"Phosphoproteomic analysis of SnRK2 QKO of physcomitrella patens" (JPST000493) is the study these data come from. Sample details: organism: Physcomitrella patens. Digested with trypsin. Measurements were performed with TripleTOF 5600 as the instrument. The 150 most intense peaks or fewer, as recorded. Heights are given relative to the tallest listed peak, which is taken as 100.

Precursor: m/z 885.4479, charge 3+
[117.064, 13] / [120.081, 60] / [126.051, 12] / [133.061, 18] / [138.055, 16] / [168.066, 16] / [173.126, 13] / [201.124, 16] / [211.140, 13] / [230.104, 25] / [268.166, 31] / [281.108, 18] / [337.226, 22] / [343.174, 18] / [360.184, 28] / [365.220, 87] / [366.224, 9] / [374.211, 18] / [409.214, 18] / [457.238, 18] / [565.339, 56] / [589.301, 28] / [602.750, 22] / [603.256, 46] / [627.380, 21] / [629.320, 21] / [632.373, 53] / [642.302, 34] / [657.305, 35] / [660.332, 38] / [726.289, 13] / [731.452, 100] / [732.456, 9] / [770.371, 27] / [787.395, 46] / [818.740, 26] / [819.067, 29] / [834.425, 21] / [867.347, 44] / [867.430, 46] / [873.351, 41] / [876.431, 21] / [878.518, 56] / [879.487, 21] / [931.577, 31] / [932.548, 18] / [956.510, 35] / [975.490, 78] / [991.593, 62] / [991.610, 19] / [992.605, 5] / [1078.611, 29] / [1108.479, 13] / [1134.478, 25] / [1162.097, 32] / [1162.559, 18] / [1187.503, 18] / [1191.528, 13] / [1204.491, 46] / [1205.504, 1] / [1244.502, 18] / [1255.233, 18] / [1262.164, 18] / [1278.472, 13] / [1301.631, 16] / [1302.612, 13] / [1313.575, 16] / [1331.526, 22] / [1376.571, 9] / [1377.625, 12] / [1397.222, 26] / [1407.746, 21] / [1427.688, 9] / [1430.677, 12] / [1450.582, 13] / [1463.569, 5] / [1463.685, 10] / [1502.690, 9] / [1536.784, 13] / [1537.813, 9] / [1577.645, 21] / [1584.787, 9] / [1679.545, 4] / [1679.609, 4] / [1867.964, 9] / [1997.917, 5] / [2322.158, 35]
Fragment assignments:
133.061 → y1 +N
360.184 → y3 +NL
589.301 → y5 +TQ
660.332 → y6 +A
1134.478 → y10
1376.571 → y13 +GGQ
818.740 → y24+++
201.124 → b2 +TV
565.339 → b6
931.577 → b10
1078.611 → b11 +F
173.126 → a2
120.081 → immonium F
819.067 → y24+++ iso1
Candidate: TVPPAVPGIVFLSGGQSEEEATQNLN, high, 85%
Modified residues: none; Molecular formula: C116H184N30O41; Calculated monoisotopic mass: 2653.3235 Da; Precursor mass error: -0.6 ppm; Residues the ladder does not order: T1-V2, P3-V6, P7-V10, L12-S13, G14-Q16, S17-E20, T22-Q23, N24-L25